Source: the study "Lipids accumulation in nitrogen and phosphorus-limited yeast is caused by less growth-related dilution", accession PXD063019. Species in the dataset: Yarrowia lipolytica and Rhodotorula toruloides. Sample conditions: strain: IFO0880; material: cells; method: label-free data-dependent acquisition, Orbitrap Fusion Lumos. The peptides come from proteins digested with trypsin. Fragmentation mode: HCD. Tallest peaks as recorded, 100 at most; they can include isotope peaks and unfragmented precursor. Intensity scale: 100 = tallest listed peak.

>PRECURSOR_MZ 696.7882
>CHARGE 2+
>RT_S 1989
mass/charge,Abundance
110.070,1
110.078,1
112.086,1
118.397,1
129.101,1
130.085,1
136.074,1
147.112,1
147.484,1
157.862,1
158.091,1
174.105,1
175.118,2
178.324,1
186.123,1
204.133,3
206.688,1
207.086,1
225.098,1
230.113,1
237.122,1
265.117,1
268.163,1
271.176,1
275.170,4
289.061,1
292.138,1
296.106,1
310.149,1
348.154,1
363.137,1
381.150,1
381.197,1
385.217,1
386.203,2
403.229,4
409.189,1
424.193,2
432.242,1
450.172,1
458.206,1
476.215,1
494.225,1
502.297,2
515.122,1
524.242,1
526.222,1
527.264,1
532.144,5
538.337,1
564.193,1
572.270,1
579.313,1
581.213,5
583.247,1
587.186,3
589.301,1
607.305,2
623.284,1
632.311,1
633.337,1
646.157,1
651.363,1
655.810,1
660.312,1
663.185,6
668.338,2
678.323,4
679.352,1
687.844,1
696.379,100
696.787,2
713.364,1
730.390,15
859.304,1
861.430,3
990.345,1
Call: NEHC(triox)MPMVQAGK
Confidence: good
PTMs: trioxidation on C4
Formula: C54H89N17O20S3
Share of listed intensity explained: 28%
Bonds covered: 9 of 11
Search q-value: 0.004
Source protein: Acetolactate synthase (FGENESH: predicted gene_7.528, A0A0K3CI38)
Taxon: Rhodotorula toruloides
Precursor neutral mass: 1391.562 Da
Residues whose order the peaks leave open: N1-H3
Peak annotations: y1 at 147.112, y2 at 204.133, y3 at 275.170, y4 at 403.229, y5 at 502.297, y6 at 633.337, y7 at 730.390, y8 at 861.430, b3 at 381.150, b4 at 532.144, b5 at 663.185, b8 at 990.345, y1-H2O at 129.101, y1-NH3 at 130.085, y2-H2O at 186.123, y4-H2O at 385.217, y4-NH3 at 386.203, y7-NH3 at 713.364, b3-H2O at 363.137, b4-NH3 at 515.122, b5-NH3 at 646.157, precursor^2 at 696.787, int. HC(triox) at 289.061, int. PMVQA at 527.264, immonium H at 110.070